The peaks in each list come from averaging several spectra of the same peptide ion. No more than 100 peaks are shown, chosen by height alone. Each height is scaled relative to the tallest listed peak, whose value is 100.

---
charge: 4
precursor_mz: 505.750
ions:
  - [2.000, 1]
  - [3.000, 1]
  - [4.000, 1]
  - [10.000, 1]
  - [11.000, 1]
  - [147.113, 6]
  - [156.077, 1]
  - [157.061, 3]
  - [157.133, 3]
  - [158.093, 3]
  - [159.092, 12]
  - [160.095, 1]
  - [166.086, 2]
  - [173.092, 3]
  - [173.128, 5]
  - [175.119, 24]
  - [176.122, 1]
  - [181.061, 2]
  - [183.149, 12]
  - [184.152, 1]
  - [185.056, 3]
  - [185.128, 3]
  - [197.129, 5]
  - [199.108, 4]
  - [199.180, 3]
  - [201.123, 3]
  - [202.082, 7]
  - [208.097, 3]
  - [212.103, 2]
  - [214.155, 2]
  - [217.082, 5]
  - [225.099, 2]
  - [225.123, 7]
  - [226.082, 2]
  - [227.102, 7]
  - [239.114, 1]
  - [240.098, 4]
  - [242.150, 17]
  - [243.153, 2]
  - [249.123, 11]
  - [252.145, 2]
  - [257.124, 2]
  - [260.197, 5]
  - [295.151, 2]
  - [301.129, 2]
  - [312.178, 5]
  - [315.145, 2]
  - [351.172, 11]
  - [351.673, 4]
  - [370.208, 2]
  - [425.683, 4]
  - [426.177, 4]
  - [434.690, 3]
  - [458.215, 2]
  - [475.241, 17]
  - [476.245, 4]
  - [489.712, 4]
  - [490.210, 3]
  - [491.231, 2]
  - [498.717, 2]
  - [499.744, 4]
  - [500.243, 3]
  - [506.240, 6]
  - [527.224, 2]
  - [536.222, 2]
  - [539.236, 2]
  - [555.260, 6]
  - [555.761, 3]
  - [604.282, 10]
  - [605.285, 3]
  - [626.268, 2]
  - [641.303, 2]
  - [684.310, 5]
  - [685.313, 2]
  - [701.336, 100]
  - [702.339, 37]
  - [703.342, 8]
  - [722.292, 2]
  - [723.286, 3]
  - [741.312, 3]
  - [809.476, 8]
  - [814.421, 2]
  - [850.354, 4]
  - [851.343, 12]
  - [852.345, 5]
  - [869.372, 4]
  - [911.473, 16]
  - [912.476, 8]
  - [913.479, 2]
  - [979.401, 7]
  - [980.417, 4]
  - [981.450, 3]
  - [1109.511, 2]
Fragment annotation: 175.12 -> y1, 312.18 -> y2, 475.24 -> y3, 604.28 -> y4, 701.34 -> y5, 351.17 -> y5^2+, 814.42 -> y6, 911.47 -> y7, 242.15 -> b2, 370.21 -> b3, 981.45 -> b8, 491.23 -> b8^2+, 1109.51 -> b9, 555.26 -> b9^2+, 158.09 -> y1-NH3, 295.15 -> y2-NH3, 458.22 -> y3-NH3, 684.31 -> y5-NH3, 225.12 -> b2-NH3, 214.16 -> a2, 199.11 -> int. PE-CO, 202.08 -> int. NS, 225.10 -> int. SH, 227.10 -> int. PE, 257.12 -> int. QQ, 301.13 -> int. YH, 315.15 -> int. WQ, 426.18 -> int. NSSH, 527.22 -> int. PEYH, 539.24 -> int. SHWQ, 159.09 -> immonium W, 160.10 -> immonium W isotope, 176.12 -> y1 isotope, 243.15 -> b2 isotope, 351.67 -> y5^2+ isotope, 476.25 -> y3 isotope, 555.76 -> b9^2+ isotope, 605.29 -> y4 isotope, 685.31 -> y5-NH3 isotope, 702.34 -> y5 isotope, 703.34 -> y5 2nd isotope, 912.48 -> y7 isotope, 913.48 -> y7 2nd isotope
Possible identities:
- IQQNSSHWQPLPEYHR: 0.99
Explained intensity: 67%; Backbone bonds with an ion: 10 of 15; Species: Escherichia coli; Order not fixed by the main ion series: I1-Q2, N4-W8

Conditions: Origin (species): Escherichia coli. Note that fragmentation was by HCD.